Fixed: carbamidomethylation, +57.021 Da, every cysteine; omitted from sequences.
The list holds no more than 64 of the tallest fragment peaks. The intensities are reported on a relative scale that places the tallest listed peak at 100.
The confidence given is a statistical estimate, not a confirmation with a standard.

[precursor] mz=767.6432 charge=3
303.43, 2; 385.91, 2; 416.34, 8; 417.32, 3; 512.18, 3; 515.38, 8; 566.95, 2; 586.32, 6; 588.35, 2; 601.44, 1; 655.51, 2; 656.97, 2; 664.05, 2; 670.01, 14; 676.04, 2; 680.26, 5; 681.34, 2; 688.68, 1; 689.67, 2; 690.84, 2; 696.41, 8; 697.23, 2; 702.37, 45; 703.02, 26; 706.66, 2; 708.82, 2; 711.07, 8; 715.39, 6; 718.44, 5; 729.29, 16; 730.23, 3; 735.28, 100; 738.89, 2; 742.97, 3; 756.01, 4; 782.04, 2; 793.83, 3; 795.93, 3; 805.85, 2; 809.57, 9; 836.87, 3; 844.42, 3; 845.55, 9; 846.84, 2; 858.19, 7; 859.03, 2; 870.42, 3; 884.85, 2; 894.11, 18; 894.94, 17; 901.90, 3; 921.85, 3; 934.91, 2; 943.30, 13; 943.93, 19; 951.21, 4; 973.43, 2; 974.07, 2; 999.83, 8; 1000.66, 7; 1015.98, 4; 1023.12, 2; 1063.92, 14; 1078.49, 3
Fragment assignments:
y3 +LQR: 416.34
y4 +V: 515.38
y5 +A: 586.32
y6 +E: 715.39
y7 +E: 844.42
y16^2+: 1023.12
b11^2+: 729.29
b12^2+ +E: 793.83
b14^2+ +EA: 894.11
b15^2+ +V: 943.30
b16^2+ +L: 999.83
b17^2+ +Q: 1063.92
y13-H3PO4^2+: 782.04
b11-H3PO4^2+: 680.26
b13-H3PO4^2+: 809.57
b16-H3PO4^2+: 951.21
precursor-H3PO4^3+: 735.28
Sequences that fit:
1) KQVREES[+79.9663]GS[+79.9663]S[+79.9663]EEEAVLQR 90%
PTMs: phosphorylation on S7, phosphorylation on S9 and phosphorylation on S10 | Calculated monoisotopic mass: 2299.9124 Da | Bond coverage: 8 of 17 | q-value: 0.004 | Protein: HIRA-interacting protein 3 (Hirip3, Q8BLH7) | Residues: 199-216 | Measured neutral mass: 2299.908 Da | Residues the ladder does not order: K1-Q2, V3-E11

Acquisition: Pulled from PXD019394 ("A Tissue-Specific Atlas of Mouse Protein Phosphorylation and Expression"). The analysed material came from Mus musculus. Conditions of this sample: run type: fraction series; material: testis; extract: phosphopeptides, SCX-IMAC enrichment; fraction: 11. Cleaved with trypsin. The instrument was LTQ Orbitrap, and the fragmentation method was CID. MS2 resolution: low (0.5 m/z tolerance).